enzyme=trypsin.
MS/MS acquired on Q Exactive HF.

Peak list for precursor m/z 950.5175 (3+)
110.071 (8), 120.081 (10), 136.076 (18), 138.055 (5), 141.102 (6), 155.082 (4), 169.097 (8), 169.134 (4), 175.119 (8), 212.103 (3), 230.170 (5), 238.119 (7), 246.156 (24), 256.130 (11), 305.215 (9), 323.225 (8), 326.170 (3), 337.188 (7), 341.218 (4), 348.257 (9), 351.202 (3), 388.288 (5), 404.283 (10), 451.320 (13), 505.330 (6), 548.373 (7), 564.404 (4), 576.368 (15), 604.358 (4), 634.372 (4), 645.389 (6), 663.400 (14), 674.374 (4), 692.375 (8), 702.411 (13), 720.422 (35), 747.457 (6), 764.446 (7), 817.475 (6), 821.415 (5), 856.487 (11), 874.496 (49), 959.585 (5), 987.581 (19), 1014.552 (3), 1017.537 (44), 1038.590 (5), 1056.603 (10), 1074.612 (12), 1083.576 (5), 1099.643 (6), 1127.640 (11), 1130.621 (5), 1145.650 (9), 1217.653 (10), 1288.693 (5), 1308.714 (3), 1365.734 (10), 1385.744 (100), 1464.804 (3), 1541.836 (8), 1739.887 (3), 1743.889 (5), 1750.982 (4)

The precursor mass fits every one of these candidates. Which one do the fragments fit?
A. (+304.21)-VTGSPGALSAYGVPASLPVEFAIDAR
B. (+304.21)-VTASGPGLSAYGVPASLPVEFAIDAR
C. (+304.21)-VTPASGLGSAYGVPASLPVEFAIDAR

B, (+304.21)-VTASGPGLSAYGVPASLPVEFAIDAR.

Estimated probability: 99%
Peak annotations: y1 at 175.119 | y2 at 246.156 | y6 at 692.375 | y7 at 821.415 | y9 at 1017.537 | y10 at 1130.621 | y11 at 1217.653 | y12 at 1288.693 | y13 at 1385.744 | y15 at 1541.836 | b1 at 404.283 | b2 at 505.330 | b3 at 576.368 | b4 at 663.400 | b5 at 720.422 | b6 at 817.475 | b7 at 874.496 | b8 at 987.581 | b9 at 1074.612 | b10 at 1145.650 | b11 at 1308.714 | b12 at 1365.734 | b13 at 1464.804 | b4-H2O at 645.389 | b5-H2O at 702.411 | b7-H2O at 856.487 | b9-H2O at 1056.603 | b10-H2O at 1127.640 | a3 at 548.373 | a8 at 959.585 | int(PA-CO) at 141.102 | int(GP) at 155.082 | int(PA) at 169.097 | int(GPG) at 212.103 | int(PAS-H2O) at 238.119 | int(PAS) at 256.130 | int(PVE) at 326.170 | Imm-F at 120.081 | Imm-Y at 136.076 | whole tag at 305.215